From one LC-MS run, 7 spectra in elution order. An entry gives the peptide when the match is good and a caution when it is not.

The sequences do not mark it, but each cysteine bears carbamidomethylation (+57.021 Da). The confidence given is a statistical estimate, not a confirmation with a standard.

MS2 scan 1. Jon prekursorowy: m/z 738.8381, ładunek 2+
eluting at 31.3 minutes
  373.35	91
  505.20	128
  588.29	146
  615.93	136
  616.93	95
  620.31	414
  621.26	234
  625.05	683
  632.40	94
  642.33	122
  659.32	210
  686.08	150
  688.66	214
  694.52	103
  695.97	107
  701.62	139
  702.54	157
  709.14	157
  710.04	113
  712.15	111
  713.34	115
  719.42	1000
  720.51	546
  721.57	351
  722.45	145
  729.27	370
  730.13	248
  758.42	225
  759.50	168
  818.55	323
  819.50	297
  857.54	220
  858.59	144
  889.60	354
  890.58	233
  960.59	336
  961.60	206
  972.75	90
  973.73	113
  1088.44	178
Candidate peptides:
  LDCQAAVVDDNEK (confidence 99%)
PTMs: only the fixed ones; Intensity explained: 57%; Taxon: Mus musculus; Measured neutral mass: 1475.662 Da
Fragment ions:
mz,ion
505.20,y4
620.31,y5
719.42,y6
818.55,y7
889.60,y8
960.59,y9
625.05,y11²⁺
588.29,b5
659.32,b6
758.42,b7
857.54,b8
642.33,b6-NH3
720.51,y6 isotope
858.59,b8 isotope
890.58,y8 isotope
961.60,y9 isotope

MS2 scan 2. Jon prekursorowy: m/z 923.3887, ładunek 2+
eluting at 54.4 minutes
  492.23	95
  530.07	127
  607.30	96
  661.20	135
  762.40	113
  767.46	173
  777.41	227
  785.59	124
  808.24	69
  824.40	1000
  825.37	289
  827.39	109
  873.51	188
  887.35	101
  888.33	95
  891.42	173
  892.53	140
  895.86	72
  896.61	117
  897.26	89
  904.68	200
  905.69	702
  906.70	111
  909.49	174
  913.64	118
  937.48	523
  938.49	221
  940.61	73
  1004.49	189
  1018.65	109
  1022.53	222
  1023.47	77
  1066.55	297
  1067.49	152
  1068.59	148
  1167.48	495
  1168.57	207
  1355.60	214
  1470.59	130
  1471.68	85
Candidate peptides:
  EFVDGMTELGCDSTER (confidence 99%)
PTMs: only the fixed ones; Intensity explained: 63%; Taxon: Mus musculus; Measured neutral mass: 1844.763 Da
Fragment ions:
mz,ion
492.23,y4
607.30,y5
767.46,y6
824.40,y7
937.48,y8
1066.55,y9
1167.48,y10
1355.60,y12
1470.59,y13
785.59,y14²⁺
909.49,b8
1022.53,b9
762.40,b7-H2O
891.42,b8-H2O
1004.49,b9-H2O
825.37,y7 isotope
938.49,y8 isotope
1023.47,b9 isotope
1067.49,y9 isotope
1168.57,y10 isotope
1471.68,y13 isotope

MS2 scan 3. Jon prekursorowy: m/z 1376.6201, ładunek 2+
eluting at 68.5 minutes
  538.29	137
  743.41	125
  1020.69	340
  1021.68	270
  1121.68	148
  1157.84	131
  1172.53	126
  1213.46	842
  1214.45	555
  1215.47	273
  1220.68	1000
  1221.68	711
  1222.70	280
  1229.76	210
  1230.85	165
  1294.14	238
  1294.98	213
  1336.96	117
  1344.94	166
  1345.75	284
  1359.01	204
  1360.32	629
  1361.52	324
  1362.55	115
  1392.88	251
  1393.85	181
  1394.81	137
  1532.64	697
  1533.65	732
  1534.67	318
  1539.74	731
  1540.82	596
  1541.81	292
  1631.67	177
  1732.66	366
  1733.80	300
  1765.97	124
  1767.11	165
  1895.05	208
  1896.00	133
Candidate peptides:
  YGAFVKPSAVTVGDFPEEDYGLDEM(+15.99) (confidence 99%)
PTMs: oxidation on M25; Intensity explained: 79%; Taxon: Mus musculus; Measured neutral mass: 2751.226 Da
Fragment ions:
mz,ion
743.41,y6
1213.46,y10
1360.32,y11
1532.64,y13
1631.67,y14
1732.66,y15
1157.84,y21²⁺
538.29,b5
1020.69,b10
1121.68,b11
1220.68,b12
1392.88,b14
1539.74,b15
1765.97,b17
1895.05,b18
1229.76,b23²⁺
1294.14,b24²⁺
1021.68,b10 isotope
1214.45,y10 isotope
1221.68,b12 isotope
1361.52,y11 isotope
1393.85,b14 isotope
1533.65,y13 isotope
1540.82,b15 isotope
1733.80,y15 isotope
1767.11,b17 isotope
1896.00,b18 isotope

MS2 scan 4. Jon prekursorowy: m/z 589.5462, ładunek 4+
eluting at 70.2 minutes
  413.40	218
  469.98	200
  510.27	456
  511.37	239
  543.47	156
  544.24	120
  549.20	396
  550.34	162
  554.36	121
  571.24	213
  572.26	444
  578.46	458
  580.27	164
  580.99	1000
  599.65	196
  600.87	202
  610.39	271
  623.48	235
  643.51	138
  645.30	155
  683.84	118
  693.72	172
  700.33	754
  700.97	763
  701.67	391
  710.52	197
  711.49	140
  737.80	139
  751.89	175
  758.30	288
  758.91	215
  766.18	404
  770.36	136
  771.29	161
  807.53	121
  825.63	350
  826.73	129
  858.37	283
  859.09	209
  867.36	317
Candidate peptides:
  GRGELVSHFLTSDMDSLSYLK (confidence 90%)
PTMs: none; Intensity explained: 36%; Taxon: Mus musculus; Measured neutral mass: 2354.156 Da
Fragment ions:
mz,ion
510.27,y4
623.48,y5
710.52,y6
825.63,y7
549.20,b10²⁺
599.65,b11²⁺
700.33,b13²⁺
766.18,b14²⁺
867.36,b16²⁺
578.46,b16³⁺
807.53,y7-H2O
826.73,y7 isotope

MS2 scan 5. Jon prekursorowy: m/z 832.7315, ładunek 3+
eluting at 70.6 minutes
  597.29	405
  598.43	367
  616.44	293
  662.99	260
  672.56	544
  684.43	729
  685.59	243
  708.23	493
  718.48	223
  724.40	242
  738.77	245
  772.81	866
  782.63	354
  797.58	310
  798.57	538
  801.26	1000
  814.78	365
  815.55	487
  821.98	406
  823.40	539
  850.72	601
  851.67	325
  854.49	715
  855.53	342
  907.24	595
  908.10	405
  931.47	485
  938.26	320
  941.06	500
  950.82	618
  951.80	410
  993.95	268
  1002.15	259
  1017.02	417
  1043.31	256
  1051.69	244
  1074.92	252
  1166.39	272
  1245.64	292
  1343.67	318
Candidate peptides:
  LAENSASSEELLVAEVGISDYGDK (confidence 60%)
Measured neutral mass: 2495.173 Da
Fragment ions:
mz,ion
597.29,y5
684.43,y6
797.58,y7
854.49,y8
1343.67,b13
672.56,b13²⁺
708.23,b14²⁺
772.81,b15²⁺
821.98,b16²⁺
850.72,b17²⁺
907.24,b18²⁺
950.82,b19²⁺
685.59,y6 isotope
855.53,y8 isotope

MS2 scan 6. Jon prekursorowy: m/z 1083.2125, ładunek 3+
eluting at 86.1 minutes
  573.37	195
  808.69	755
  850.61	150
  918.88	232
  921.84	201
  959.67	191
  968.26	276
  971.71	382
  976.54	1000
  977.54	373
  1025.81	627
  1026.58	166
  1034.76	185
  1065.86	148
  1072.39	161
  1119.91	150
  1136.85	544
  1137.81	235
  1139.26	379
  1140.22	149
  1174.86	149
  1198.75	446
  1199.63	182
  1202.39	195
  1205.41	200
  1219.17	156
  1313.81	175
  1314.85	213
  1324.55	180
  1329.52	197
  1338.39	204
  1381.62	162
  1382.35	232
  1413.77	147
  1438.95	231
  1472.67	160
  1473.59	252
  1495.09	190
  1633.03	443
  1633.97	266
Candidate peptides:
  FRPGDEHHPEVQADGYVDNLAEAVDLLLK (confidence 90%)
PTMs: none; Intensity explained: 71%; Taxon: Mus musculus; Measured neutral mass: 3246.616 Da
Fragment ions:
mz,ion
971.71,y9
1198.75,y11
1313.81,y12
1633.03,y15
1136.85,y21²⁺
1205.41,y22²⁺
1338.39,y24²⁺
1472.67,y27²⁺
573.37,b5
976.54,b8
808.69,b14²⁺
918.88,b16²⁺
968.26,b17²⁺
1025.81,b18²⁺
1139.26,b20²⁺
1174.86,b21²⁺
1324.55,b24²⁺
1381.62,b25²⁺
921.84,b25³⁺
1495.09,b27²⁺
977.54,b8 isotope
1199.63,y11 isotope
1633.97,y15 isotope

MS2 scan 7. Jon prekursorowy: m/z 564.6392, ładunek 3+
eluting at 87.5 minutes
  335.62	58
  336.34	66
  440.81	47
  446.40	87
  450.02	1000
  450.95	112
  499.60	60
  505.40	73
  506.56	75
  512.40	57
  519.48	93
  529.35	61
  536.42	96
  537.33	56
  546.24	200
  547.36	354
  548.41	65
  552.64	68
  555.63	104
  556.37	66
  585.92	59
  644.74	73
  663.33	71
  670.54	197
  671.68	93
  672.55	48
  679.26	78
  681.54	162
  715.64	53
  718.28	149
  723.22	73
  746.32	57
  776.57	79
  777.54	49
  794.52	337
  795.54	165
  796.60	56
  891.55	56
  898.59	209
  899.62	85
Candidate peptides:
  EQFFEIPMPSIILK (confidence 99%)
PTMs: none; Intensity explained: 59%; Taxon: Mus musculus; Measured neutral mass: 1690.896 Da
Fragment ions:
mz,ion
670.54,y6
898.59,y8
450.02,y8²⁺
506.56,y9²⁺
644.74,y11²⁺
718.28,y12²⁺
681.54,b5
794.52,b6
891.55,b7
446.40,b7²⁺
555.63,y5-H2O
663.33,b5-H2O
776.57,b6-H2O
671.68,y6 isotope
795.54,b6 isotope
899.62,y8 isotope

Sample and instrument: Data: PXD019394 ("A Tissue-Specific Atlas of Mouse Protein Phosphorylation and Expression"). Sampled organism(s): Mus musculus. Conditions of this sample: run type: fraction series; material: brain; extract: whole proteome, in-gel tryptic digest; fraction: 10. Digestion: trypsin. MS2 spectra: CID, acquired on LTQ Orbitrap. Fragment tolerance: 0.5 m/z.